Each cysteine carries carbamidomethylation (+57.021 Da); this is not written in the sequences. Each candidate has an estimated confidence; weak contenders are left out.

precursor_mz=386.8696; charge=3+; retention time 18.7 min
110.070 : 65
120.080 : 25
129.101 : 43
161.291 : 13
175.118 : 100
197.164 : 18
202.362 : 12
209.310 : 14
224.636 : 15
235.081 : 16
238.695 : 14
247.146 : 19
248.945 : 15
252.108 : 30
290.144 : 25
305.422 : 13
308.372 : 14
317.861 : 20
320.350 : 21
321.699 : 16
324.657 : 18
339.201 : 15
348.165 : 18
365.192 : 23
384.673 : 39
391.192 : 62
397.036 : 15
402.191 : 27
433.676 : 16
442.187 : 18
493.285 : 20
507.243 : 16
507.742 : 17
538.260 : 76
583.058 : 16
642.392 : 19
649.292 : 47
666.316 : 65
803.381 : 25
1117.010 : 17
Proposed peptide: KLNHQFTDR
How sure: very strong, 99%
Molecular formula: C50H79N17O15 | Monoisotopic mass: 1157.5942 Da | Precursor error: -6.2 ppm | Matched intensity: 63% | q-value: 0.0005 | Protein match: SusC-like TonB-dependent receptor (Fjoh_0403, A5FMY7) | Organism: Flavobacterium johnsoniae | Cleavage: one end was not made by the enzyme
Ions assigned:
110.070 : 65 [immonium H]
120.080 : 25 [immonium F]
129.101 : 43 [unassigned]
161.291 : 13 [unassigned]
175.118 : 100 [y_1+]
197.164 : 18 [unassigned]
202.362 : 12 [unassigned]
209.310 : 14 [unassigned]
224.636 : 15 [unassigned]
235.081 : 16 [unassigned]
238.695 : 14 [unassigned]
247.146 : 19 [b_4++]
248.945 : 15 [unassigned]
252.108 : 30 [internal-NH]
290.144 : 25 [y_2+]
305.422 : 13 [unassigned]
308.372 : 14 [unassigned]
317.861 : 20 [unassigned]
320.350 : 21 [unassigned]
321.699 : 16 [unassigned]
324.657 : 18 [y_5-H2O++]
339.201 : 15 [b_3-NH3+]
348.165 : 18 [unassigned]
365.192 : 23 [internal-LNH]
384.673 : 39 [unassigned]
391.192 : 62 [y_3+]
397.036 : 15 [unassigned]
402.191 : 27 [y_6++]
433.676 : 16 [unassigned]
442.187 : 18 [unassigned]
493.285 : 20 [b_4+]
507.243 : 16 [y_8-NH3++]
507.742 : 17 [y_8-NH3++ isotope]
538.260 : 76 [y_4+]
583.058 : 16 [unassigned]
642.392 : 19 [unassigned]
649.292 : 47 [y_5-NH3+]
666.316 : 65 [y_5+]
803.381 : 25 [y_6+]
1117.010 : 17 [unassigned]

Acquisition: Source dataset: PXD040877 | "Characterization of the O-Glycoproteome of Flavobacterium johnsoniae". The sample is from Flavobacterium johnsoniae UW101. Recorded for this sample: strain: UW101; material: soluble fraction; extract: SDS-PAGE gel bands, trypsin digest. Enzyme: trypsin. The instrument in this experiment was Orbitrap Fusion Lumos.